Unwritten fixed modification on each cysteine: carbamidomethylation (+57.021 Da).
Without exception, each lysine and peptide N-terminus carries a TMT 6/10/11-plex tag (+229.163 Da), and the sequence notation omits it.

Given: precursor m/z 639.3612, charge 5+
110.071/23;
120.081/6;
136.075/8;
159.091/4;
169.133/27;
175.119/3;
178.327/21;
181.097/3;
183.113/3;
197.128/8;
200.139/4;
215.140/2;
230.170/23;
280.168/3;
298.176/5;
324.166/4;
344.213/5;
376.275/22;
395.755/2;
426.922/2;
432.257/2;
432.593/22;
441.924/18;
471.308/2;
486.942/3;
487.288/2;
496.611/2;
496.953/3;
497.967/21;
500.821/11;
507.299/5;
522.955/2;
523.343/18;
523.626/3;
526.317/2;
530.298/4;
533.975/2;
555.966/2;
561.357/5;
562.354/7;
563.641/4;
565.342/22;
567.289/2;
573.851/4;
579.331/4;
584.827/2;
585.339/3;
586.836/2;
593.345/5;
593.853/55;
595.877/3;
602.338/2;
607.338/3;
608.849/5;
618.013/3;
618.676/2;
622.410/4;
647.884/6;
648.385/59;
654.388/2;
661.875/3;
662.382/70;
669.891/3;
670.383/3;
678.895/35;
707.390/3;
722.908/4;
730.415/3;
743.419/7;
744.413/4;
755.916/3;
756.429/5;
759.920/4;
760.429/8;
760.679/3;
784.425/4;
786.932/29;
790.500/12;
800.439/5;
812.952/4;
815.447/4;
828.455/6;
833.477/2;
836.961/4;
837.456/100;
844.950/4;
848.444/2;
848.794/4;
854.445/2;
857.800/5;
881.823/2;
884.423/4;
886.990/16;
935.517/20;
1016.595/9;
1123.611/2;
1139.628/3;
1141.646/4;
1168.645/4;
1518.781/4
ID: NWLKEGHPVTSEPSRPEPAVFK (almost certain)
Mods: only the fixed ones | Calculated mass: 3191.7700 Da | Explained intensity: 63% | Bonds covered: 15 of 21 | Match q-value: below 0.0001 | Protein: Thiosulfate sulfurtransferase (TST, Q16762) | Protein positions: 133-154 | Protein's organism: Homo sapiens | Observed mass: 3191.770 Da | Residues the ladder does not order: W2-K4, P13-R15, P16-E17, P18-A19
Marked peaks:
imm(H): 110.071
imm(F): 120.081
imm(W): 159.091
internal PV-CO: 169.133
internal PV: 197.128
whole tag: 230.170
internal PVT-H2O: 280.168
internal PVT: 298.176
b1: 344.213
y1: 376.275
y5²⁺: 395.755
b7³⁺: 441.924
b4²⁺: 500.821
b9³⁺: 507.299
y2: 523.343
b5²⁺: 565.342
internal PSRPE: 567.289
b6-NH3²⁺: 585.339
b6²⁺: 593.853
y3: 622.410
b7²⁺: 662.382
y10-H2O²⁺: 669.891
y10-NH3²⁺: 670.383
y10²⁺: 678.895
y11²⁺: 743.419
y12²⁺: 786.932
y5: 790.500
y13-H2O²⁺: 828.455
y13²⁺: 837.456
b19³⁺: 857.800
y14²⁺: 886.990
y15²⁺: 935.517
y7: 1016.595

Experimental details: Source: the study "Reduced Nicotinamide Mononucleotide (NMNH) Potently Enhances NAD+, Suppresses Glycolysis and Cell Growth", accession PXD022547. In terms of species, the sample is from Homo sapiens. Recorded for this sample: material: cultured cells. The proteins had been digested by trypsin. Note that the data were acquired on Orbitrap Fusion Lumos with HCD fragmentation.